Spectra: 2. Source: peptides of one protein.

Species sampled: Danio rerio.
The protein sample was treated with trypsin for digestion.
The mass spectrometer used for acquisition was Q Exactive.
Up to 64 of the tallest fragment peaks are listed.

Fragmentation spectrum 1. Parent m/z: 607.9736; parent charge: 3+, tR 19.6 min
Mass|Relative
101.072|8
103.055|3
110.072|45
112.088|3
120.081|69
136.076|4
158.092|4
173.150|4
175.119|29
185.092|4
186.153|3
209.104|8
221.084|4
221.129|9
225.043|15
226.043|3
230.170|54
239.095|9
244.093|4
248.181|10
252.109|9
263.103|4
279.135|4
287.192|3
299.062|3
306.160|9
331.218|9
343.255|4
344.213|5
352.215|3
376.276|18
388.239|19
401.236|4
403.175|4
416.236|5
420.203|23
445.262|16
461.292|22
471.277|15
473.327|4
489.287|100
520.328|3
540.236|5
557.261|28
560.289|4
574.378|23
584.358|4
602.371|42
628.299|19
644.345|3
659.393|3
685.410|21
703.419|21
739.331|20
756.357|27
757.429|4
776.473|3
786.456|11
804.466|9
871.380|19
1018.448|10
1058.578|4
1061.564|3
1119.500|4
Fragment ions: [(489.29, "b3"), (120.08, "F immonium"), (230.17, "intact tag"), (110.07, "H immonium"), (602.37, "b4"), (175.12, "y1"), (557.26, "y4"), (756.36, "y6"), (420.20, "y3"), (574.38, "a4"), (461.29, "a3"), (685.41, "b5-H2O"), (703.42, "b5"), (739.33, "y6-NH3"), (871.38, "y7"), (628.30, "y5"), (388.24, "b2"), (471.28, "b3-H2O"), (786.46, "b6-H2O"), (1018.45, "y8"), (252.11, "internal HN"), (306.16, "y2"), (331.22, "b1"), (804.47, "b6"), (101.07, "Q immonium"), (209.10, "internal AH"), (540.24, "y4-NH3"), (1119.50, "y9"), (244.09, "internal DQ"), (403.18, "y3-NH3"), (279.14, "y4^2"), (263.10, "internal FD"), (158.09, "y1-NH3"), (584.36, "b4-H2O"), (112.09, "R-NH3 immonium"), (776.47, "a6")]
Ranked matches:
- (+229.16)-TGTITTFDQAHNMR	near certain

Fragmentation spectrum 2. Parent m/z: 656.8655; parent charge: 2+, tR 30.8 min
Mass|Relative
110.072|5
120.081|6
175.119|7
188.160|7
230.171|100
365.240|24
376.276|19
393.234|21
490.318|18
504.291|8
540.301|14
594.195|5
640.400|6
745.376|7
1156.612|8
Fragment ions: [(230.17, "intact tag"), (365.24, "a1"), (393.23, "b1"), (376.28, "y1"), (490.32, "y3"), (540.30, "b2"), (120.08, "F immonium")]
Ranked matches:
- (+229.16)-YFDPAGGK(+229.16)	very likely

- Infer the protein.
  Elongation factor 2b (eef2b, Q6P3J5).

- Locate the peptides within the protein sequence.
  YFDPAGGK (265-272), TGTITTFDQAHNMR (482-495).

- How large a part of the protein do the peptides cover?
  The covered part amounts to 22 of 858 residues (3%).